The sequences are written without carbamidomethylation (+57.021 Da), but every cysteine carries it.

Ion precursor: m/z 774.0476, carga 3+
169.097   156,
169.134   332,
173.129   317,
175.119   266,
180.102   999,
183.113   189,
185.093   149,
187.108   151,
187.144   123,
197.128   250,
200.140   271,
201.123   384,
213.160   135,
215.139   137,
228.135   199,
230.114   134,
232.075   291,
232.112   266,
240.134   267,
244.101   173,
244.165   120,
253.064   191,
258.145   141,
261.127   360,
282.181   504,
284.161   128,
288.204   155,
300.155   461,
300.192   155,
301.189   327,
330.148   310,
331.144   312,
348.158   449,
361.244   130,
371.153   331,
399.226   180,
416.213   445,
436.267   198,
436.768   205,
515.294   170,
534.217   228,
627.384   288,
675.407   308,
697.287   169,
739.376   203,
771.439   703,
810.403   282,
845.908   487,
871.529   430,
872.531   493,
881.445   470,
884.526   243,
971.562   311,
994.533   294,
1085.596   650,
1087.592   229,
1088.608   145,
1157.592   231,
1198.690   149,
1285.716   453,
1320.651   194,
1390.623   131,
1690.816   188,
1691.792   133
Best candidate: LSVACVPSGEYYLAASHVN[Deamidated]GPK [near certain, 99%]
Mods: deamidation on N19 | Chemical formula: C103H158N26O33S | Monoisotopic mass: 2319.1205 Da | Precursor error: +0.2 ppm | Cleavages seen: 13 of 21 | Source protein: Nicotinic receptor-associated protein 4 (nra-4, H2KYE0) | Location: 258-279 | Species: Caenorhabditis elegans | Observed mass: 2319.121 Da | Order not fixed by the main ion series: L1-S2, A4-V6, P7-E10, S16-H17, P21-K22
Fragment ions: 282.181 = b3-H2O, 845.908 = y16²⁺, 881.445 = y9, 416.213 = y4, 201.123 = b2, 371.153 = internal PSGE, 301.189 = y3, 173.129 = a2, 331.144 = internal VAC, 994.533 = y10, 810.403 = y8, 1157.592 = y11, 534.217 = internal PSGEY, 739.376 = y7, 1320.651 = y12, 183.113 = b2-H2O, 1690.816 = y16, 697.287 = internal PSGEYY, 300.192 = b3, 258.145 = y5²⁺, 230.114 = internal AAS, 284.161 = y3-NH3, 244.165 = y2

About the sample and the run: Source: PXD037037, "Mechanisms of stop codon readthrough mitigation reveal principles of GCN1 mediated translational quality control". The study covers Caenorhabditis elegans and Homo sapiens. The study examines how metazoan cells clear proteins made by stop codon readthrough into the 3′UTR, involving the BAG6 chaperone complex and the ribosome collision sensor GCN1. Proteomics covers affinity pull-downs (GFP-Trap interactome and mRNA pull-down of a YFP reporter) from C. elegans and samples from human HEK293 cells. Protease used: trypsin. Spectra from Q Exactive HF, fragmentation method HCD.